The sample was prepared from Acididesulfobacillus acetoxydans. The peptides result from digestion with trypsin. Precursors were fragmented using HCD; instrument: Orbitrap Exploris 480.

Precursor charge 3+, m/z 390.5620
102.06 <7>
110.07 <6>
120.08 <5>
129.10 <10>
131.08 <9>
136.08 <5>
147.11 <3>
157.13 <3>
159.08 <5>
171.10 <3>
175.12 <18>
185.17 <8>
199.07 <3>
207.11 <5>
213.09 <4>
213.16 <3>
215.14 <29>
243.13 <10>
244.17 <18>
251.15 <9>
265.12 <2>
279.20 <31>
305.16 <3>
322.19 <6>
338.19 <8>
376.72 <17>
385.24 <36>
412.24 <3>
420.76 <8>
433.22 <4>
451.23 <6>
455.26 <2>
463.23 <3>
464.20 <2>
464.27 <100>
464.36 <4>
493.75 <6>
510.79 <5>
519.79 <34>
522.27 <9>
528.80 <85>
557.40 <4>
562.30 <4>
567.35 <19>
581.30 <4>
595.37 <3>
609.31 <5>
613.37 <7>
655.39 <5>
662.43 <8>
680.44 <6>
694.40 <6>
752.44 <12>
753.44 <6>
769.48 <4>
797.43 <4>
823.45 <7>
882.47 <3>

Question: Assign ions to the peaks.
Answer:
mz,ion
175.12,y1 +R
557.40,y4 +LLR
279.20,y4^2
385.24,y6^2 +PD
420.76,y7^2 +A
464.27,y8^2 +S
528.80,y9^2 +E
243.13,b2 +IE
655.39,y5-NH3
752.44,y6-NH3
376.72,y6-NH3^2
519.79,y9-H2O^2
215.14,a2
131.08,internal SA-CO
159.08,internal SA
213.09,internal PD
102.06,immonium E

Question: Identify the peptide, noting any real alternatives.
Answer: IESAPDLLRR (99%)